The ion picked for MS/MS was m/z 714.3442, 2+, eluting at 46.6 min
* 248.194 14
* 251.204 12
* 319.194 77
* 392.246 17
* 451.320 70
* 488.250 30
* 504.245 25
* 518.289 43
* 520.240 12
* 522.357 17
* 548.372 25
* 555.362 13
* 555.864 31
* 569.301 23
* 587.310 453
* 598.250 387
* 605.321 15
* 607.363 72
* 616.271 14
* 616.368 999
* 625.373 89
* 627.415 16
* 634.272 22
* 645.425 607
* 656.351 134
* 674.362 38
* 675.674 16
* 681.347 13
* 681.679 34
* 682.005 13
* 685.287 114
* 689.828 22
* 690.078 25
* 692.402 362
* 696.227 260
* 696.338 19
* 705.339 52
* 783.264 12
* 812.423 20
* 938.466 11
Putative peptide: (tmtpro)-SGS(ph)S(ph)PPK(tmtpro)
Confidence in the match: 95%
PTMs: a TMTpro tag on the N-terminus, phosphorylation on S3, phosphorylation on S4 and a TMTpro tag on K7
Precursor error: -1.2 ppm
Share of listed intensity explained: 33%
Cleavages seen: 5 of 6
Observed mass: 1426.674 Da
Order not fixed by the main ion series: G2-S3
Peak identities: 451.320 is y1, 548.372 is y2, 645.425 is y3, 812.423 is y4, 392.246 is b1, 616.271 is b3, 783.264 is b4, 627.415 is y3-H2O, 938.466 is y6-H3PO4, 518.289 is b3-H3PO4, 598.250 is b3-H2O, 685.287 is b4-H3PO4, 705.339 is precursor-H2O(2+)

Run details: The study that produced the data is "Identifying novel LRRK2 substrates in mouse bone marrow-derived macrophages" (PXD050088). The sample is from Mus musculus. Sample details: material: bone marrow-derived macrophages. Digest: trypsin. Fragmentation was carried out by CID, with Orbitrap Eclipse as the instrument.